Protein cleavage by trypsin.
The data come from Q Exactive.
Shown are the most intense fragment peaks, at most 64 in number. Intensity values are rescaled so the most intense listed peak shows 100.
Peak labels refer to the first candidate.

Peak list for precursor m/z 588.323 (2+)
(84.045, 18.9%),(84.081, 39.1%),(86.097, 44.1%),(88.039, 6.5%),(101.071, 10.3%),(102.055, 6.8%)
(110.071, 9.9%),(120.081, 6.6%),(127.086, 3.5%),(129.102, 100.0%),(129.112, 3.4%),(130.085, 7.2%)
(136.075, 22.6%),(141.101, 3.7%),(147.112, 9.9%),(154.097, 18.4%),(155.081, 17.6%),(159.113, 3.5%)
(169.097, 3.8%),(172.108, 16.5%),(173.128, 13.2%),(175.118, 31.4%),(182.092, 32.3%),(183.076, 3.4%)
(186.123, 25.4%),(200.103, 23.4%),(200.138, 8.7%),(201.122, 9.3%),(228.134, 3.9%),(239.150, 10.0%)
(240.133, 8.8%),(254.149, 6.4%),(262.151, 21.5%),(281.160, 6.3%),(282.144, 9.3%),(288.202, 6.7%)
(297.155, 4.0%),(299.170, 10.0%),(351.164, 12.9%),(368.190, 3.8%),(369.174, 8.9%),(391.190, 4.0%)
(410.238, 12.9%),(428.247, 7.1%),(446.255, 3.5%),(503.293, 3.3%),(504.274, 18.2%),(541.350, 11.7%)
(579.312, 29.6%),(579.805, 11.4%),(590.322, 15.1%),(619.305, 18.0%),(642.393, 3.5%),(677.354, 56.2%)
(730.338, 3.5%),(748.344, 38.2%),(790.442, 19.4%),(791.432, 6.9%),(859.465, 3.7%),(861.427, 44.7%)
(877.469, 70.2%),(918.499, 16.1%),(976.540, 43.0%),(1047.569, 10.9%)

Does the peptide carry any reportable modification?
No reportable modification.

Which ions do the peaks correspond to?
175.118 y1 | 288.202 y2 | 503.293 y4 | 590.322 y5 | 677.354 y6 | 790.442 y7 | 877.469 y8 | 976.540 y9 | 1047.569 y10 | 200.103 b2 | 299.170 b3 | 859.465 y8-H2O | 182.092 b2-H2O | 183.076 b2-NH3 | 281.160 b3-H2O | 282.144 b3-NH3 | 368.190 b4-H2O | 369.174 b4-NH3 | 101.071 a1 | 172.108 a2 | 579.312 precursor-H2O²⁺ | 579.805 precursor-NH3²⁺ | 173.128 int. SL-CO | 201.122 int. SL | 84.045 immonium Q-NH3 | 86.097 immonium L/I | 129.112 immonium R

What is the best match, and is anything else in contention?
QAVSLSSQSIR (0.99)

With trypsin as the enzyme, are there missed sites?
No.